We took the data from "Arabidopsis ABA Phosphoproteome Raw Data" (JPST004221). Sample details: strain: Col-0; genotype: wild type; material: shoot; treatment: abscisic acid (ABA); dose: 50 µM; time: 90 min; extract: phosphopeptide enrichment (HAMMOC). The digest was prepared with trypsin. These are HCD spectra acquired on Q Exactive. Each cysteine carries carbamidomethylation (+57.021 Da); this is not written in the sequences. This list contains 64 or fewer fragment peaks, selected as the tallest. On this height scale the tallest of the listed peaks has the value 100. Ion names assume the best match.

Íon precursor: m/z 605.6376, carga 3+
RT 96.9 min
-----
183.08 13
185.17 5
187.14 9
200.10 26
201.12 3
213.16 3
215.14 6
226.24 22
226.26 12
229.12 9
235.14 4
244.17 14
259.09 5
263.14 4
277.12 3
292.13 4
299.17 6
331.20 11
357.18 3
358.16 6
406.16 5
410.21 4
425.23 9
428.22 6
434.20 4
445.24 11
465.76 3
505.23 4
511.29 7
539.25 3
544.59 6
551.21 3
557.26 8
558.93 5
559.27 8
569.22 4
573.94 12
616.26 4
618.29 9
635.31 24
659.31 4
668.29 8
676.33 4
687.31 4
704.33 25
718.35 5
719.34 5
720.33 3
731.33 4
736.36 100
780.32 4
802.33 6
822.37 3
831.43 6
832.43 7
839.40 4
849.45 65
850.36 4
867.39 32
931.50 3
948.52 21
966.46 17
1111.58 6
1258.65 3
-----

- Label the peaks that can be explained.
  y2+ +PK (244.17); y3+ +S (331.20); y4+ +N (445.24); y5+ +W[Trp->Kynurenin] (635.31); y6+ +T (736.36); y7+ +I (849.45); y7++ (425.23); y8+ +V (948.52); y9+ +Y (1111.58); y10+ +F (1258.65); b2+ +AQ (200.10); b3+ +V (299.17); b4+ +E (428.22); b5+ +E (557.26); b6+ +F (704.33); b7+ +Y (867.39); b8+ +V (966.46); y5-NH3+ (618.29); y6-H2O+ (718.35); y6-NH3+ (719.34); y7-H2O+ (831.43); y8-NH3+ (931.50); y8-H2O++ (465.76); b2-NH3+ (183.08); b4-H2O+ (410.21); b5-H2O+ (539.25); b6-NH3+ (687.31); b7-NH3+ (850.36); a6+ (676.33); a7+ (839.40); internal VI-CO (185.17); internal IT-CO (187.14); internal VE-CO (201.12); internal VI (213.16); internal IT (215.14); internal VE (229.12); internal YV-CO (235.14); internal EE (259.09); internal YV (263.14); internal EF (277.12); internal TW[Trp->Kynurenin] (292.13); internal QVE (357.18); internal VEE (358.16); internal EEF (406.16); internal VEEF (505.23); internal EEFY (569.22); y7-H2O+ M+1 (832.43)

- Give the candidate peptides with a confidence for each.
  AQVEEFYVITW[Trp->Kynurenin]NSPK
Match probability: 0.90
Alternatives: nothing close

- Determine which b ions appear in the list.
  b2, b3, b4, b5, b6, b7 and b8.